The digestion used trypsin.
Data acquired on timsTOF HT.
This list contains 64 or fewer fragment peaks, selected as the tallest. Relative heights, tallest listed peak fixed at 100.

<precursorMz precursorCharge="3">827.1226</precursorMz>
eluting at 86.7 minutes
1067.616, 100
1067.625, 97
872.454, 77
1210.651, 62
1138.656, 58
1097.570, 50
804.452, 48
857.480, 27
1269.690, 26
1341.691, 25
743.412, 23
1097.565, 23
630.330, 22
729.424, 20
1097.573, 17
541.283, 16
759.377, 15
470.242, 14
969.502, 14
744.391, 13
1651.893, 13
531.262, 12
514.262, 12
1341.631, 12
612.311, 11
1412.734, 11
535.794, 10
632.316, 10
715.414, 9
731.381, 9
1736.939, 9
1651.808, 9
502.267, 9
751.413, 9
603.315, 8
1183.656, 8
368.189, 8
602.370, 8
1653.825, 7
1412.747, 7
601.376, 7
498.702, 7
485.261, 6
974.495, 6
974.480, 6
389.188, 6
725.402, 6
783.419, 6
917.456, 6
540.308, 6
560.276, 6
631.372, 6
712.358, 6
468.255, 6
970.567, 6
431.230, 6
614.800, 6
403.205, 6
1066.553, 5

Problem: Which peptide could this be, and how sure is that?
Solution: LQASMVLEPQLMAPIQQGQVIGK 0.99

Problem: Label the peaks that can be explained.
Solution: 389.188 (internal ASMV), 431.230 (internal SMVL), 470.242 (internal PQLM), 531.262 (b5), 541.283 (internal PQLMA), 601.376 (y6), 612.311 (b6-H2O), 630.330 (b6), 715.414 (a7), 725.402 (b7-H2O), 729.424 (y7), 743.412 (b7), 804.452 (y15²⁺), 857.480 (y8), 872.454 (b8), 969.502 (b9), 970.567 (y9), 1067.616 (y10), 1097.565 (b10), 1138.656 (y11), 1210.651 (b11), 1269.690 (y12), 1341.691 (b12), 1412.734 (b13), 1736.939 (y16)

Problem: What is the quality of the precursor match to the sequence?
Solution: A theoretical m/z of 827.1186 puts the error at +4.9 ppm.

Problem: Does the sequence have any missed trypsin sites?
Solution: Missed cleavages: none.

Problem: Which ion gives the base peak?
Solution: Peak at m/z 1067.616, assigned y10: the last 10 residues (PIQQGQVIGK), charge 1+.

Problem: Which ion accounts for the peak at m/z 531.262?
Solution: The identity of the m/z 531.262 peak is b5: the first 5 residues (LQASM), charge 1+.